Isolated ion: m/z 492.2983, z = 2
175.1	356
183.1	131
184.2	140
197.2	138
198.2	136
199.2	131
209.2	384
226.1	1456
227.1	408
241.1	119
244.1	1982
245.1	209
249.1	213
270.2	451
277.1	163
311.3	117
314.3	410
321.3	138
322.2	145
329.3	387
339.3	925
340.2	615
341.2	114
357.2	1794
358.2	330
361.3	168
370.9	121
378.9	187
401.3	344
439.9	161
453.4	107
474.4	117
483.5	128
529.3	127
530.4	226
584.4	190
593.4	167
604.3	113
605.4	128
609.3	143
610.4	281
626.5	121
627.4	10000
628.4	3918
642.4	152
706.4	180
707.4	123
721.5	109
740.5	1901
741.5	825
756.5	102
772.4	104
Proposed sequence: DKIPEIIR
ID confidence: very likely
Formula: C44H78N12O13 | Precursor error: +0.9 ppm | Share of listed intensity explained: 81% | Backbone bonds with an ion: 5 of 7 | Residues the ladder does not order: D1-K2
Interpreted peaks: 627.4 is y5; 628.4 is y5 isotope; 244.1 is b2; 740.5 is y6; 357.2 is b3; 226.1 is b2-H2O; 339.3 is b3-H2O; 741.5 is y6 isotope; 270.2 is y2-H2O; 314.3 is y5++; 329.3 is a3; 175.1 is y1; 401.3 is y3; 358.2 is b3 isotope; 610.4 is y5-NH3; 530.4 is y4

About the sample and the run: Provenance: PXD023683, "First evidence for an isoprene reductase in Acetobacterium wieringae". Enzyme used for proteolysis: trypsin. The peptide ions were fragmented by HCD; the mass spectrometer was Orbitrap Fusion Lumos. MS2 resolution: low (0.5 m/z tolerance).